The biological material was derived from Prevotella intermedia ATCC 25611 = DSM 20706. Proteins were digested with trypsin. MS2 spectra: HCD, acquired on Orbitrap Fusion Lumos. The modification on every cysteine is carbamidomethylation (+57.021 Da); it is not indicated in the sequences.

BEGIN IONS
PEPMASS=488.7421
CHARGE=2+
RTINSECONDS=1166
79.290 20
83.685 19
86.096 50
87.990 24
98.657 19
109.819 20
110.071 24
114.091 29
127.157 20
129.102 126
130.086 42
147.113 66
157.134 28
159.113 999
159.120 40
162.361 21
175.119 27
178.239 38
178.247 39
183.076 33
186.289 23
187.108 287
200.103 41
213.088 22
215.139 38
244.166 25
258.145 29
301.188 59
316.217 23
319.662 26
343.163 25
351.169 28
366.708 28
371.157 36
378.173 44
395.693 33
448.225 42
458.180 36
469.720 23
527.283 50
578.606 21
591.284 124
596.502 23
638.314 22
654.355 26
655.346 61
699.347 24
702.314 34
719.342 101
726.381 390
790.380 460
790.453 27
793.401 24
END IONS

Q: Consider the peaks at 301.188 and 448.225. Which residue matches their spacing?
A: Measured gap 147.037 versus residue mass 147.035: a match to methionine (M) with oxidation.

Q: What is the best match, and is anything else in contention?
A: SVAQE(+14.02)M(+15.99)GPK (high, 90%)

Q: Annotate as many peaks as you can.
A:
147.113 → y1
244.166 → y2
301.188 → y3
448.225 → y4
591.284 → y5
719.342 → y6
790.380 → y7
395.693 → y7^2+
187.108 → b2
258.145 → b3
129.102 → y1-H2O
130.086 → y1-NH3
527.283 → y5-CH4SO
655.346 → y6-CH4SO
702.314 → y6-NH3
351.169 → y6-H2O^2+
726.381 → y7-CH4SO
159.113 → a2
200.103 → internal AQ
343.163 → internal AQE(+14.02)

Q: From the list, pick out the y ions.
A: y1, y2, y3, y4, y5, y6 and y7.